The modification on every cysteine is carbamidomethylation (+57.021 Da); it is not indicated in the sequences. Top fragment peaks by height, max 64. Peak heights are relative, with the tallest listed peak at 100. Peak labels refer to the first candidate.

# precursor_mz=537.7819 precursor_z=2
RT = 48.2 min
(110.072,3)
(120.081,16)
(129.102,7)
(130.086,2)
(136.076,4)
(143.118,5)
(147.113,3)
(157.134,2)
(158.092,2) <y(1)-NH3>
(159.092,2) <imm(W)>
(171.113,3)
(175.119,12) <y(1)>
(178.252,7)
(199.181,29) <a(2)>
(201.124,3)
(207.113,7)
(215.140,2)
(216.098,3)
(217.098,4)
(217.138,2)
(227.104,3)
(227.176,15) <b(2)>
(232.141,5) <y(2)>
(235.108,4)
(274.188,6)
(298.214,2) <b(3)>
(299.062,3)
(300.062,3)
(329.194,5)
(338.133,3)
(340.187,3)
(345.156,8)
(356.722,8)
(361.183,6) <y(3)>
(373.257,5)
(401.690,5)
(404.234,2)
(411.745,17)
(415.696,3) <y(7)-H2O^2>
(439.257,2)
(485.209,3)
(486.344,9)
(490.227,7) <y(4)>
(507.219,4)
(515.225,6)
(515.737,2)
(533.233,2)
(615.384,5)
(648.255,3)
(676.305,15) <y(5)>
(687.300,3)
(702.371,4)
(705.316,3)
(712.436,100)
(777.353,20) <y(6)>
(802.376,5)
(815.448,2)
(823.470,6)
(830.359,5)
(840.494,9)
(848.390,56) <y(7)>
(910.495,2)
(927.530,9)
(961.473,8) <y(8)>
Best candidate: LLATWEEGR - firm
Modified residues: none; Elemental formula: C48H75N13O15; Mass error: -1.2 ppm; Matched intensity: 36%; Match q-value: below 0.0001
Looks chimeric with: FSQPELVVR, charge 2, m/z 537.80; its peaks: 235.11 is b(2), 274.19 is y(2), 373.26 is y(3), 486.34 is y(4), 615.38 is y(5), 712.44 is y(6), 840.49 is y(7), 927.53 is y(8)

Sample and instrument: The origin of the sample is Moorella thermoacetica ATCC 39073. Experimental condition: strain: ATCC 39073. Enzyme: trypsin. Mass spectrometer: Orbitrap Fusion Lumos. Fragmentation method: HCD.